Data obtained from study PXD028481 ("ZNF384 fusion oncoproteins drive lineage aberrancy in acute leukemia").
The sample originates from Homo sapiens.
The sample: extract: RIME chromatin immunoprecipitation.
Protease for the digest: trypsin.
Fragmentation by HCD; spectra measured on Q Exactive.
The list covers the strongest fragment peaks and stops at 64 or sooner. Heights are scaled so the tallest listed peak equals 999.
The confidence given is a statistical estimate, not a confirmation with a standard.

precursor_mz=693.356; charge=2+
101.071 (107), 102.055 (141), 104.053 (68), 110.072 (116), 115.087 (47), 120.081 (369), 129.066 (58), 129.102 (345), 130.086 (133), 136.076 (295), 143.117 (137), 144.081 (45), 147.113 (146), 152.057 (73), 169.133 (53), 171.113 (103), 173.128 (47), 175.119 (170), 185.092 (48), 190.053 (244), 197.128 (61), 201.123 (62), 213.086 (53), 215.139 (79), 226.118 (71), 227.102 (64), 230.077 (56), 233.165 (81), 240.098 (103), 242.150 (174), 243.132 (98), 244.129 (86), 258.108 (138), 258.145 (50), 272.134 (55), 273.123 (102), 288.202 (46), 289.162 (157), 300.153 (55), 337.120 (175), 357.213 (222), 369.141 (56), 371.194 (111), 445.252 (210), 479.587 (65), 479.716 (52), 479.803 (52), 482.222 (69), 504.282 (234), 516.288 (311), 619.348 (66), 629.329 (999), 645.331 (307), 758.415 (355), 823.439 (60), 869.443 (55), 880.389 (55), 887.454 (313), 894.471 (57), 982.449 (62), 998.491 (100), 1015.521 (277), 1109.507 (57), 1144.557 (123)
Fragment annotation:
175.12 → y1+
289.16 → y3+
445.25 → y5+
516.29 → y6+
645.33 → y7+
758.42 → y8+
887.45 → y9+
1015.52 → y10+
1144.56 → y11+
629.33 → y12++
129.07 → b2+
242.15 → b3+
371.19 → b4+
272.13 → y3-NH3+
869.44 → y9-H2O+
482.22 → b5-NH3+
101.07 → a2+
143.12 → internal GL-CO
171.11 → internal GL
215.14 → internal LE-CO
240.10 → internal EQ-H2O
243.13 → internal LE
258.11 → internal EQ
300.15 → internal GLE
102.06 → imm E
Sequences that fit:
1) AGLEQELEAGVGGR 99%
Monoisotopic mass: 1384.6947 Da; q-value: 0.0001; Protein match: Protein arginine N-methyltransferase 6 (PRMT6, Q96LA8); Residues: 261-274; Protein's organism: Homo sapiens; Observed mass: 1384.697 Da